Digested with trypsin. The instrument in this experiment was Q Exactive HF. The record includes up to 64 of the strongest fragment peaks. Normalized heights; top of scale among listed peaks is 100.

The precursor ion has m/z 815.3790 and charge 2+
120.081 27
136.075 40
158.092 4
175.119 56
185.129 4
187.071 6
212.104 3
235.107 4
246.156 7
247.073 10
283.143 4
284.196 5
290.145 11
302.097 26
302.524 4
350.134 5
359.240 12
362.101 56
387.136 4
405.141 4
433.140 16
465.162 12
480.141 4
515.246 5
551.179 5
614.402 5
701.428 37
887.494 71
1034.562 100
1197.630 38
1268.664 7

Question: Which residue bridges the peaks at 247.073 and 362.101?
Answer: The residue matching the gap of 115.028 is aspartate (D), residue mass 115.027.

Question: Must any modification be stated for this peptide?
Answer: No, nothing to report.

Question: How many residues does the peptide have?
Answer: 15 residues long.

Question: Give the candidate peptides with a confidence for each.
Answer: MDDAYFADSAALLAR
Reliability: 90%

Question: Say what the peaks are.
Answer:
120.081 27 imm. F
136.075 40 imm. Y
158.092 4 y1-NH3
175.119 56 y1
185.129 4 int(AL)
187.071 6 int(DA)
212.104 3 ?
235.107 4 int(AY)
246.156 7 y2
247.073 10 b2
283.143 4 ?
284.196 5 ?
290.145 11 ?
302.097 26 int(DDA)
302.524 4 ?
350.134 5 int(DAY)
359.240 12 y3
362.101 56 b3
387.136 4 ?
405.141 4 a4
433.140 16 b4
465.162 12 int(DDAY)
480.141 4 ?
515.246 5 ?
551.179 5 ?
614.402 5 y6
701.428 37 y7
887.494 71 y9
1034.562 100 y10
1197.630 38 y11
1268.664 7 y12

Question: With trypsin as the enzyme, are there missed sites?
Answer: It has none.

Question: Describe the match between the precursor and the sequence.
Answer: Calculated m/z 815.3825 implies an error of -4.3 ppm.

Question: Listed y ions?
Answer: y1, y2, y3, y6, y7, y9, y10, y11 and y12.

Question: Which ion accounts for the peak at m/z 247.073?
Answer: You are looking at b2 at m/z 247.073, which corresponds to the first 2 residues (MD), charge 1+.